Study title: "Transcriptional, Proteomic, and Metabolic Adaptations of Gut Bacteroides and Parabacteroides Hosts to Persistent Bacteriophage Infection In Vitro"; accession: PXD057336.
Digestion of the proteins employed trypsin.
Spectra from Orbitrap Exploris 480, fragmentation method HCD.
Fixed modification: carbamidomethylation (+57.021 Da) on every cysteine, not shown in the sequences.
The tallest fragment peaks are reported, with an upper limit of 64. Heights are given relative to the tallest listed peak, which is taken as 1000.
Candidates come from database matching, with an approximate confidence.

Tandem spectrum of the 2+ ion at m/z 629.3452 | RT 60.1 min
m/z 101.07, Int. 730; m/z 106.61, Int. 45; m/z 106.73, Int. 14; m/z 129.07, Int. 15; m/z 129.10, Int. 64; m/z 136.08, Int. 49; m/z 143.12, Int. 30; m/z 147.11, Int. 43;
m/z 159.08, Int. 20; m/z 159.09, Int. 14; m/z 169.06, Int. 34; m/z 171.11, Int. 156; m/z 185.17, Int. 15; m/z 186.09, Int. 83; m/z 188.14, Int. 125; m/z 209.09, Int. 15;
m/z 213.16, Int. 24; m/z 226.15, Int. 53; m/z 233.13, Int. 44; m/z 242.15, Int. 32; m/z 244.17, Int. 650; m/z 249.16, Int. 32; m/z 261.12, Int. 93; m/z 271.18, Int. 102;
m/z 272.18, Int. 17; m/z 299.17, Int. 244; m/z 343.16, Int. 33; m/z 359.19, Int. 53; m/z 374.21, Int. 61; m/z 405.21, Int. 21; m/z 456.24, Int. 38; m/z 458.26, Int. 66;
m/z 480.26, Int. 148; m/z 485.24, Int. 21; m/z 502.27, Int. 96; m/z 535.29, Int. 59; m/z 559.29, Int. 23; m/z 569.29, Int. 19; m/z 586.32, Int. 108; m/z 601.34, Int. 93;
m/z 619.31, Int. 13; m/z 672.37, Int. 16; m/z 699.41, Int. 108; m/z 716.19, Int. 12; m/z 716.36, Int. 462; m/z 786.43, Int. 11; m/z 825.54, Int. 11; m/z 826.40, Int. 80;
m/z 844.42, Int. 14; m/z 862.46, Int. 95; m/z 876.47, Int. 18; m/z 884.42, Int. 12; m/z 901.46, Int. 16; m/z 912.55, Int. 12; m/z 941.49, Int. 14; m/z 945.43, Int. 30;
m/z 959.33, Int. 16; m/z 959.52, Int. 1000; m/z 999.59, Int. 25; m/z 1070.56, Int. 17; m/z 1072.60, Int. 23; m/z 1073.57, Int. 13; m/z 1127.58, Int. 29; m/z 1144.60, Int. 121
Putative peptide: IGQPYIQVDPK (0.99)
Mods: none
Formula: C58H92N14O17
Calculated mass: 1256.6765 Da
Precursor error: -0.5 ppm
Matched intensity: 87%
Bond coverage: 10 of 10
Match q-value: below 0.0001
Measured neutral mass: 1256.676 Da
Residues the ladder does not order: none
Peaks accounted for:
imm Q: 101.07
y1-H2O: 129.10
imm Y: 136.08
a2: 143.12
y1: 147.11
b2: 171.11
internal GQ: 186.09
y2-H2O: 226.15
internal PY-CO: 233.13
internal IQ: 242.15
y2: 244.17
internal PY: 261.12
a3: 271.18
b3: 299.17
internal QVD: 343.16
y3: 359.19
internal PYI: 374.21
internal YIQ: 405.21
internal IQVD: 456.24
y4: 458.26
y8^2: 480.26
internal QPYI: 502.27
y9-H2O^2: 535.29
b5: 559.29
y5-NH3: 569.29
y5: 586.32
internal PYIQV: 601.34
b6: 672.37
y6: 699.41
internal PYIQVD: 716.36
y7: 862.46
y8: 959.52
y10-NH3: 1127.58
y10: 1144.60